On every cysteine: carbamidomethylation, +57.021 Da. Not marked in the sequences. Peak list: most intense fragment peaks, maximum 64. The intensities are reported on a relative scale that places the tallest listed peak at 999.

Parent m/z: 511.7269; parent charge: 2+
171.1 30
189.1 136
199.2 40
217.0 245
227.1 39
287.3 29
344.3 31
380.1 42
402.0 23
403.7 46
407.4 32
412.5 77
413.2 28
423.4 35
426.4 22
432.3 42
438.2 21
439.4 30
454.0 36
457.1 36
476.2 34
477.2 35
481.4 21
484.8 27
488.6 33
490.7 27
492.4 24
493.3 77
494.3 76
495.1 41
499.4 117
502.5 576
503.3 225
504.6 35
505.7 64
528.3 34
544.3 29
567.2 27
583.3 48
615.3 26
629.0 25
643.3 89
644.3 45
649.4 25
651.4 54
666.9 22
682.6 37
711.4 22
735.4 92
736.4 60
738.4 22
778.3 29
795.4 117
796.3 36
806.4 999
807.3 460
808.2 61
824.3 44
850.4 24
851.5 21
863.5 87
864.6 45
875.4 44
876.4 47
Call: SEYDAFYK - 98%
PTMs: none
Molecular formula: C48H63N9O16
Precursor error: -0.0 ppm
Matched intensity: 55%
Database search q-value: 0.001
From protein: Histidine kinase/HSP90-like ATPase domain-containing protein (KP509_31G021500, A0A8T2QW36)
Residues: 376-383
Neutral mass: 1021.439 Da
Order not fixed by the main ion series: S1-E2, F6-Y7
Interpreted peaks:
y(3) 457.1
y(4) 528.3
y(5) 643.3
y(6) 806.4
b(2) 217.0
b(3) 380.1
b(7) 876.4
b(2)-H2O 199.2
b(4)-H2O 477.2
a(2) 189.1
parent-H2O²⁺ 502.5
y(5) M+1 644.3
y(6) M+1 807.3

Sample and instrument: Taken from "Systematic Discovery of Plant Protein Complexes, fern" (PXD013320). The material is from Ceratopteris richardii. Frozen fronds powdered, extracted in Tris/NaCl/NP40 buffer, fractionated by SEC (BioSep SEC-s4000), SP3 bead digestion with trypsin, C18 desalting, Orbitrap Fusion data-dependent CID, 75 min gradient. The proteins were cleaved with trypsin. Recorded on Orbitrap Fusion. Fragment tolerance: 0.5 m/z.